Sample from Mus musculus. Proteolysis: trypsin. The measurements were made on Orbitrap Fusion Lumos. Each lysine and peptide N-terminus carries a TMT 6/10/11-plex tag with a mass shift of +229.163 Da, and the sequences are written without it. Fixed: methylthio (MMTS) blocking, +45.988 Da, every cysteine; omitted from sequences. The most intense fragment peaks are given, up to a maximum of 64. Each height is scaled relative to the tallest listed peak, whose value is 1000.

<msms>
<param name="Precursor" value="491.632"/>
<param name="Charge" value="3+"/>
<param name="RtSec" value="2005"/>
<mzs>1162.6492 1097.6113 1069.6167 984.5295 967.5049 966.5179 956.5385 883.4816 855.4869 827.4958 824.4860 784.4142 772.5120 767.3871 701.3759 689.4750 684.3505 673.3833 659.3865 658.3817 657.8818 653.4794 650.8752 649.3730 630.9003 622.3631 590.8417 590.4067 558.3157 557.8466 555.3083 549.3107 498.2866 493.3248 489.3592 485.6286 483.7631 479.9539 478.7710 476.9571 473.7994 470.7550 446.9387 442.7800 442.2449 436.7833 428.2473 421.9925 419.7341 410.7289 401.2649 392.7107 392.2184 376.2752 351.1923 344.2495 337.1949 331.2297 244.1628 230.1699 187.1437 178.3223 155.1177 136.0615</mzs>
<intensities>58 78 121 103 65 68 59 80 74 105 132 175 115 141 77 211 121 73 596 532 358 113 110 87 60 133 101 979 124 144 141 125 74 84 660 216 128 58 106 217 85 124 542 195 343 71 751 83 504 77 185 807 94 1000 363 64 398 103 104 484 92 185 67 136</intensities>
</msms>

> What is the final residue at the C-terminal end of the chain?
Lysine [K].

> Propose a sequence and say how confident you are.
REGET(-18.01)VTLK (confidence 0.90)

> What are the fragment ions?
376.28 -> y1, 590.41 -> y3, 392.71 -> b5^2+, 489.36 -> y2, 230.17 -> intact tag, 351.19 -> b4^2+, 442.24 -> b6^2+, 485.63 -> precursor-H2O^3+, 689.48 -> y4, 784.41 -> b5, 555.31 -> b3-NH3, 767.39 -> b5-NH3, 483.76 -> b7-H2O^2+, 549.31 -> b8^2+, 684.35 -> b4-NH3, 1069.62 -> y8-H2O, 772.51 -> y5, 984.53 -> b7, 883.48 -> b6, 1097.61 -> b8, 701.38 -> b4, 855.49 -> a6, 498.29 -> b2-NH3, 673.38 -> a4, 966.52 -> b7-H2O, 967.50 -> b7-NH3, 956.54 -> a7

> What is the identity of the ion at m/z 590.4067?
Identity of m/z 590.4067: y3 - the last 3 residues (TLK), charge 1+.